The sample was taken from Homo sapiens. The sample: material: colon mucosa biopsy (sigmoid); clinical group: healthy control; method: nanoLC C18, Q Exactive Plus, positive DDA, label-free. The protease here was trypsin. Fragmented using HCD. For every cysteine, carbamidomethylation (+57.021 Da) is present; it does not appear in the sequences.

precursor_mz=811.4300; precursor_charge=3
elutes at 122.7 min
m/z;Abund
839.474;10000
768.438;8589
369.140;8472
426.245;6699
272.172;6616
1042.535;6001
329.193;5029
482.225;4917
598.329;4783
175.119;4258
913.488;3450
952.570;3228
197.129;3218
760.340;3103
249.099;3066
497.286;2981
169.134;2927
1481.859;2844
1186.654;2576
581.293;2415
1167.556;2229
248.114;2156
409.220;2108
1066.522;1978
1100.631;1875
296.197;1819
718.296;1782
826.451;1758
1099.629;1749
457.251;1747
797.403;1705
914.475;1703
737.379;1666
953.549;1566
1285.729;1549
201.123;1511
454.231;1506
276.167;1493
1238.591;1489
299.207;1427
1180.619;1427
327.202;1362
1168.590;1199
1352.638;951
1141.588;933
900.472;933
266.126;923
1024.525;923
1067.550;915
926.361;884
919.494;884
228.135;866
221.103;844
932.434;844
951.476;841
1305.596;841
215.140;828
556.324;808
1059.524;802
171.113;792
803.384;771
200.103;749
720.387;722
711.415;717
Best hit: QHNSGPNSKPVVSFIAGLTAPPGR at M+1 - long shot, 35%; QHNSGPN(deam)SKPVVSFIAGLTAPPGR - long shot, 30%; QHN(deam)SGPNSKPVVSFIAGLTAPPGR - long shot, 25%
Source protein: Succinate--CoA ligase [ADP/GDP-forming] subunit alpha, mitochondrial (SUCLG1, P53597)
Position in protein: 272-295
Organism: Homo sapiens
Measured neutral mass: 2431.268 Da (M+1 peak)
Ions assigned for the leading candidate:
  169.134 internal PV-CO
  171.113 internal GL
  175.119 y1
  197.129 internal PV
  215.140 internal LT
  248.114 b2-H2O
  249.099 b2-NH3
  266.126 b2
  296.197 internal PVV
  329.193 y3
  409.220 y4-NH3
  426.245 y4
  497.286 y5
  598.329 y6
  711.415 y7
  718.296 b7-NH3
  768.438 y8
  839.474 y9
  932.434 b9-H2O
  952.570 y10
  1099.629 y11
  1100.631 y11 13C
  1186.654 y12
  1285.729 y13
  1481.859 y15